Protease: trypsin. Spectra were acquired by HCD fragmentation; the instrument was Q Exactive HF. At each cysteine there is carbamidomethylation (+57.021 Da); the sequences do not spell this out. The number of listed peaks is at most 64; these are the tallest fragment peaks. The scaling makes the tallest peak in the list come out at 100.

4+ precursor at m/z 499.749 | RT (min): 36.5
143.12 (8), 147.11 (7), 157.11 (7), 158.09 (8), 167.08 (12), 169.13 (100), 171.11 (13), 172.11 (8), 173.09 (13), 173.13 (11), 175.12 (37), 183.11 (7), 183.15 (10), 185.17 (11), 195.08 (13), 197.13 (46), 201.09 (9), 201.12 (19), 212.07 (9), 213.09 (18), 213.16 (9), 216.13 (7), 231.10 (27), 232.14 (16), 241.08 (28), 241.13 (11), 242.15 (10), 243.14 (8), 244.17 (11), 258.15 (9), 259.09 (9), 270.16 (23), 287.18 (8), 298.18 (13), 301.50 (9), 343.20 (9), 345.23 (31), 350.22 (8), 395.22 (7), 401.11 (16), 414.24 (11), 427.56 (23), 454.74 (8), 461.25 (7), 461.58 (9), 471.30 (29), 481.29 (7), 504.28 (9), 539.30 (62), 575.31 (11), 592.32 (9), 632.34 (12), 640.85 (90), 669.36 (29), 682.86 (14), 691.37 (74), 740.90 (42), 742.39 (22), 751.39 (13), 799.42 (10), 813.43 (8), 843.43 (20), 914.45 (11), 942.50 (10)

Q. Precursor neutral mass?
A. 1994.967 Da, the result of (m/z minus 1.00728) times 4.

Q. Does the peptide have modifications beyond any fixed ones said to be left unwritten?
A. None.

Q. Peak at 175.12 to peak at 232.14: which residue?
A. Gap: 57.02 | Match: glycine (G) | Residue mass: 57.02

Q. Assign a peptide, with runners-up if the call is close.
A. EECPVTPLRYPDGHLGR
Probability correct: 0.99

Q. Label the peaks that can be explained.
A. 143.12 internal LG-CO, 157.11 y1-H2O, 158.09 y1-NH3, 169.13 internal PV-CO, 171.11 internal LG, 173.13 internal VT-CO, 175.12 y1, 183.11 internal VT-H2O, 197.13 internal PV, 201.12 internal VT, 213.09 internal PD, 231.10 a2, 232.14 y2, 241.08 b2-H2O, 259.09 b2, 270.16 y5++, 298.18 internal PVT, 345.23 y3, 395.22 y10+++, 401.11 b3-H2O, 427.56 y11+++, 461.25 y12+++, 461.58 y12+++ isotope, 539.30 y5, 592.32 y10++, 632.34 y11-NH3++, 640.85 y11++, 682.86 y12-NH3++, 691.37 y12++, 740.90 y13++, 742.39 internal PLRYPD, 751.39 y7, 914.45 y8

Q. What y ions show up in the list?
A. y1, y2, y3, y5, y7, y8, y10, y11, y12 and y13.

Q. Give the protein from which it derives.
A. Putative cytochrome P450 (cyp0879, Q70AS1), residues 36 to 52.

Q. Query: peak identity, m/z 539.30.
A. The ion y5 accounts for m/z 539.30: the last 5 residues (GHLGR), charge 1+.